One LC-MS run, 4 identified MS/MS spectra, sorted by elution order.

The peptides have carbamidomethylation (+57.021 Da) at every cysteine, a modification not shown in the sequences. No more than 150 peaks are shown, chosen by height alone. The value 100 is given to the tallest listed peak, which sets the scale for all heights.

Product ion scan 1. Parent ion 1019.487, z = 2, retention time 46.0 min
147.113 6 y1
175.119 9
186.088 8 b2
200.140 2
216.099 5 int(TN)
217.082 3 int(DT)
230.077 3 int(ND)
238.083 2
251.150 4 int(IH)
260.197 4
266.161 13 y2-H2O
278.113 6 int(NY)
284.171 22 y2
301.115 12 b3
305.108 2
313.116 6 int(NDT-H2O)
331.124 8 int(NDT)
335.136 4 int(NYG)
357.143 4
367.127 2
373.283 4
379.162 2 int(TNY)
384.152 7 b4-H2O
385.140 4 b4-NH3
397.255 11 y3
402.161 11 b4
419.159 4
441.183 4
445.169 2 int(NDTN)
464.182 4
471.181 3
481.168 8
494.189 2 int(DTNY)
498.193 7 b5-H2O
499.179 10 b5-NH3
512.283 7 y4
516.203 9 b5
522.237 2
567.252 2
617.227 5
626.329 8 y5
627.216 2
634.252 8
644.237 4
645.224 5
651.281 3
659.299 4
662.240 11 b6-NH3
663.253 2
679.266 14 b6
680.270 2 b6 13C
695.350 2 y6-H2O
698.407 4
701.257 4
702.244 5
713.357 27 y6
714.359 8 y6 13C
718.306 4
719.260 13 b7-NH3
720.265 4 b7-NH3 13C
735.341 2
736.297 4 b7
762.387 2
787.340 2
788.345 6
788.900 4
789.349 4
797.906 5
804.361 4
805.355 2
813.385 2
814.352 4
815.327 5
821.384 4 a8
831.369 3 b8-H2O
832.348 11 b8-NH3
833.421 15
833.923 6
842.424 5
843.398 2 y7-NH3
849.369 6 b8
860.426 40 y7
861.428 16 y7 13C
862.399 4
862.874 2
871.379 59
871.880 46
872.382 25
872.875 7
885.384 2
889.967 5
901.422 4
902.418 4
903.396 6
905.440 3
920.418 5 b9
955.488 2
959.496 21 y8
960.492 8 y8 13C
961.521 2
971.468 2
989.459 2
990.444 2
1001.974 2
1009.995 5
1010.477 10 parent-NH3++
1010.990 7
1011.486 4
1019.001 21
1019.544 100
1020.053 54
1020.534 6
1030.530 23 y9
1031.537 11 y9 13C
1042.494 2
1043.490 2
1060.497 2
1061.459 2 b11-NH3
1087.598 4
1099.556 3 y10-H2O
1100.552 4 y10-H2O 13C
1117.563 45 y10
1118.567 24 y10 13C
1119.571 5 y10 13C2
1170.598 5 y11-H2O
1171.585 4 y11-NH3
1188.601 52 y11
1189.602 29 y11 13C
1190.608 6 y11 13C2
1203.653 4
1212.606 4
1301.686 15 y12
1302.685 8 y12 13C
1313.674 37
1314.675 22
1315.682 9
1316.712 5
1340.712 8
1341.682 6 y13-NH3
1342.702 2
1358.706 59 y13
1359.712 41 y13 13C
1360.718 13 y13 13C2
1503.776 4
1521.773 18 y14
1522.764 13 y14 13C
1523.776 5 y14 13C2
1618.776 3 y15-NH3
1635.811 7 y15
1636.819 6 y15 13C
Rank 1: ANDTNYGLASAVFSNDIHK with an M+1 precursor [near certain]

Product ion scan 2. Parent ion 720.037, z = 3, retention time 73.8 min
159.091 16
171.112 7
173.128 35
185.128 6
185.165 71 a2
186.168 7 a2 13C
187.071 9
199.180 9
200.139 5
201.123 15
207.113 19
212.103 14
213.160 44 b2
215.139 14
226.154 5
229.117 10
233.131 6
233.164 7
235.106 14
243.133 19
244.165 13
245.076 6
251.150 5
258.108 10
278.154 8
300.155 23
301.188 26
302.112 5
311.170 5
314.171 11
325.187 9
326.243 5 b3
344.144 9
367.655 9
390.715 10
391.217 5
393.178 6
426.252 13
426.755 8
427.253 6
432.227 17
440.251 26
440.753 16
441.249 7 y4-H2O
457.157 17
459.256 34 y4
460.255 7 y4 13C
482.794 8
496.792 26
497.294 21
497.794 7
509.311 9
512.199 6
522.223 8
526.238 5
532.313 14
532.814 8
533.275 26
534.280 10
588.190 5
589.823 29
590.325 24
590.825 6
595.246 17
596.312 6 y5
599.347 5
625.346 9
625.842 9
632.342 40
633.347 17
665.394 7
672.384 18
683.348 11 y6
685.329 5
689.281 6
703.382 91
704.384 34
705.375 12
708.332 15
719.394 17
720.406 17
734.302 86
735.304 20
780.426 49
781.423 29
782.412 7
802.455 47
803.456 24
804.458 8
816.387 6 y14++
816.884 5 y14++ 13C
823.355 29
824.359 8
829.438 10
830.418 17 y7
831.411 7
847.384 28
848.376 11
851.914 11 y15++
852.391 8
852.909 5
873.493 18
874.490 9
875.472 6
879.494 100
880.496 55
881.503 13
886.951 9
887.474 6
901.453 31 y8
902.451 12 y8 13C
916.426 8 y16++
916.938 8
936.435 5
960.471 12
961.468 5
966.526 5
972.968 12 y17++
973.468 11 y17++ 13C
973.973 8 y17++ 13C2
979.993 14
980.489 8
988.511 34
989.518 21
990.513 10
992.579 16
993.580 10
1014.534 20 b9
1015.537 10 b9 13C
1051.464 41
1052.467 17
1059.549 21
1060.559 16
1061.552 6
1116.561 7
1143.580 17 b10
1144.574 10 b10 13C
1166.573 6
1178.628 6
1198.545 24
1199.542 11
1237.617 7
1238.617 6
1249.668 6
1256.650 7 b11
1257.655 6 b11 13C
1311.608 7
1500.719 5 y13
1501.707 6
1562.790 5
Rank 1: VILEAMDELEIAFSHPQSK with an M+1 precursor [near certain]

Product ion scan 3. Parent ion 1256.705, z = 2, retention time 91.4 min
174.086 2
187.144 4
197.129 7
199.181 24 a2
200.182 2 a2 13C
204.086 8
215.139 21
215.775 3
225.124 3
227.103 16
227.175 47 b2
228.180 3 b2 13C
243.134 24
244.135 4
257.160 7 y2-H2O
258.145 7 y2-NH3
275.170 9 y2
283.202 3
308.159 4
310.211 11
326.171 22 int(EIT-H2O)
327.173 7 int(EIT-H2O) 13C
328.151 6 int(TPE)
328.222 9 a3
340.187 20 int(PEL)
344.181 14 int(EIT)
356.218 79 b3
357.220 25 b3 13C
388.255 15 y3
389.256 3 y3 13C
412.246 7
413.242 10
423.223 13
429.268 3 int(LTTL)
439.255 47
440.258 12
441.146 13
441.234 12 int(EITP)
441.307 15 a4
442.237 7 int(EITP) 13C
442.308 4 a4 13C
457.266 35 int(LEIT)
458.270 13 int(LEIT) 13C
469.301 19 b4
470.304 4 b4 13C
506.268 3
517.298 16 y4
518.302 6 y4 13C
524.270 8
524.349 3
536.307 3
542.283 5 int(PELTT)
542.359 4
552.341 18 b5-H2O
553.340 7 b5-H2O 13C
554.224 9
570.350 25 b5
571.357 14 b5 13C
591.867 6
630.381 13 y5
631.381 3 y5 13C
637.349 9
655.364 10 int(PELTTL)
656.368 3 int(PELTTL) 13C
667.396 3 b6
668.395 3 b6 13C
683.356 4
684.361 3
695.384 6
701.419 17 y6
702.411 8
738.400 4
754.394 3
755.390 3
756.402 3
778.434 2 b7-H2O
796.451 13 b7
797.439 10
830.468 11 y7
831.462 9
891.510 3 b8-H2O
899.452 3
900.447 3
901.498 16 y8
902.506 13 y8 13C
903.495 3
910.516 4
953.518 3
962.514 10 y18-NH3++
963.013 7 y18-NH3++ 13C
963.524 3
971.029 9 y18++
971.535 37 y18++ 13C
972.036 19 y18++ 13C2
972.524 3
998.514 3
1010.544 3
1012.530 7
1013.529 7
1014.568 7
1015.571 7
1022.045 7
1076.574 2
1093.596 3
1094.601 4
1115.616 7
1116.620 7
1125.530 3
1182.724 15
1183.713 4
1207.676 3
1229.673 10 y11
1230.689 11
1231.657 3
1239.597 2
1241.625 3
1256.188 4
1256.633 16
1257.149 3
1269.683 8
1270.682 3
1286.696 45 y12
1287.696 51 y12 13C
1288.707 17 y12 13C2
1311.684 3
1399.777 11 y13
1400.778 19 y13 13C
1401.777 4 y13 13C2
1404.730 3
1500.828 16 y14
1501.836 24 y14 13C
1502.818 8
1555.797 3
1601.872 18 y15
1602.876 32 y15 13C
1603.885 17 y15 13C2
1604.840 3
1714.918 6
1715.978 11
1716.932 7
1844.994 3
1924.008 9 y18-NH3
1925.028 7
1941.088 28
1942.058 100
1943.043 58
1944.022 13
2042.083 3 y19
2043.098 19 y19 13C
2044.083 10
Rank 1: ILEITPELTTLGNTLAEALELQK with an M+2 precursor [near certain]

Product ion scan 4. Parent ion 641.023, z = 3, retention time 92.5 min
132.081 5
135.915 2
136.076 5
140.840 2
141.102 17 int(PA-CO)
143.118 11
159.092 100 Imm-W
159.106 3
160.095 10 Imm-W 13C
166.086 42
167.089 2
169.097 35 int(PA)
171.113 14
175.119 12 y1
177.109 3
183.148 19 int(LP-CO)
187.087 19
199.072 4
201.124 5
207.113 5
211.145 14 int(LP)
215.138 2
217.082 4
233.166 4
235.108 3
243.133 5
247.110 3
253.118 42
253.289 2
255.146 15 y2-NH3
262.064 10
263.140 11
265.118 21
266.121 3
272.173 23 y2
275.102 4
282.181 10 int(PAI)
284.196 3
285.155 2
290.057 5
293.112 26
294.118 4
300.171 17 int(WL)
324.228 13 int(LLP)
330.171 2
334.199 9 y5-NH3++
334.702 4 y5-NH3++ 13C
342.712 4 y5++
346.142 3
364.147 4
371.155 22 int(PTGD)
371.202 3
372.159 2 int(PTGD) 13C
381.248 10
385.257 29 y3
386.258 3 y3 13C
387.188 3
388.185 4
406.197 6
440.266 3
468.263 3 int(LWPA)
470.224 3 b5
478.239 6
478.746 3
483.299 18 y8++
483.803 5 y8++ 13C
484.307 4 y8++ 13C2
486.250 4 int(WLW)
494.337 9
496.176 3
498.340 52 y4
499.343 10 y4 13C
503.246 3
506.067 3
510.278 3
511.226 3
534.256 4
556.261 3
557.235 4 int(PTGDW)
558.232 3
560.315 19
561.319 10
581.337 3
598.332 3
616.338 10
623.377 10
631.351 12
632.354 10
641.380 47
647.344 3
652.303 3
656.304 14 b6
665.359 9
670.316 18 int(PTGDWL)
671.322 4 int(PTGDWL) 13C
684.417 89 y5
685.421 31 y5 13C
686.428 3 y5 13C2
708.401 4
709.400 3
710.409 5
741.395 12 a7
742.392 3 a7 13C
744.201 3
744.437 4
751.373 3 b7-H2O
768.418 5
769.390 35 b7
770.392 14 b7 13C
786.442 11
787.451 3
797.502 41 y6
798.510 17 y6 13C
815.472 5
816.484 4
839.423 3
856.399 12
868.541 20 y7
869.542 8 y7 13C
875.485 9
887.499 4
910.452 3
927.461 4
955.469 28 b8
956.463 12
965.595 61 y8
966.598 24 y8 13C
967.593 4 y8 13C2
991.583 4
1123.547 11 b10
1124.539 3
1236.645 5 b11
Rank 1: VPTGDWLWPAIWLLPR with an M+1 precursor [near certain]

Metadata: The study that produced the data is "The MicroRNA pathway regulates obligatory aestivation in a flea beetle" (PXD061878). Taxon: Psylliodes chrysocephalus. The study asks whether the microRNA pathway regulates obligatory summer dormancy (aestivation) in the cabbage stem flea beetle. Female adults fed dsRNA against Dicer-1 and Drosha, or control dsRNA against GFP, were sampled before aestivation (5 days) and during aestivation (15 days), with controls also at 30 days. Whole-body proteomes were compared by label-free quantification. Conditions of this sample: material: whole body, adult females (pool of 4). Proteins were digested with trypsin. Spectra from Q Exactive, fragmentation method HCD.